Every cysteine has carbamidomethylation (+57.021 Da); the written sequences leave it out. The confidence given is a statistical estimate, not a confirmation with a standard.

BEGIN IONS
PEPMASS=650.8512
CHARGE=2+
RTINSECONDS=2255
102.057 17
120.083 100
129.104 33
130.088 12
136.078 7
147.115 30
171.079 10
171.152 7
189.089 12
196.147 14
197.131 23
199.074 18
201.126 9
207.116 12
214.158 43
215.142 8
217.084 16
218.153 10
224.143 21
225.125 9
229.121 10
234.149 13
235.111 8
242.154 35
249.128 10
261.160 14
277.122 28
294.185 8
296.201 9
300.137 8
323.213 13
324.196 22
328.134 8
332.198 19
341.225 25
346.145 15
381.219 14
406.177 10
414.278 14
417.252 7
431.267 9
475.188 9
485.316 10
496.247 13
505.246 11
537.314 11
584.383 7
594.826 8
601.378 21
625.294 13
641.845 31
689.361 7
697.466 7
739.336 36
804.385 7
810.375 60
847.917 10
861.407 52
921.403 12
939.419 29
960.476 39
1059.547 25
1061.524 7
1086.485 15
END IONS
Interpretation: QLVVGDEEVANK
P(correct): 99%
Other possibilities: nothing close
Mods: none
Molecular formula: C55H93N15O21
Calculated monoisotopic mass: 1299.6670 Da
Explained intensity: 40%
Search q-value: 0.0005
From protein: Threonine--tRNA ligase (thrS, A0A2X0S0J4)
Species: Brochothrix thermosphacta
Precursor neutral mass: 1299.688 Da
Cleavage: one end was not made by the enzyme
Residues the ladder does not order: Q1-L2
What each peak is:
ion	m/z
y8+	861.407
a2+	214.158
y9+	960.476
b2+	242.154
y1-H2O+	129.104
p-H2O++	641.845
y1+	147.115
b3+	341.225
y10+	1059.547
b3-NH3+	324.196
b2-H2O+	224.143
y3+	332.198
imm E	102.057
y2+	261.160
b3-H2O+	323.213
y1-NH3+	130.088
y4+	431.267
b2-NH3+	225.125
y7+	804.385
y6+	689.361

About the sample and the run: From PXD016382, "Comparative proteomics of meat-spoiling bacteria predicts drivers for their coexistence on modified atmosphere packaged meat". Sample details: material: bacterial cells; medium: meat simulation medium; time: exponential growth phase. Proteins were cut into peptides with trypsin. The measurements used Q Exactive HF-X as the mass spectrometer and HCD for fragmentation.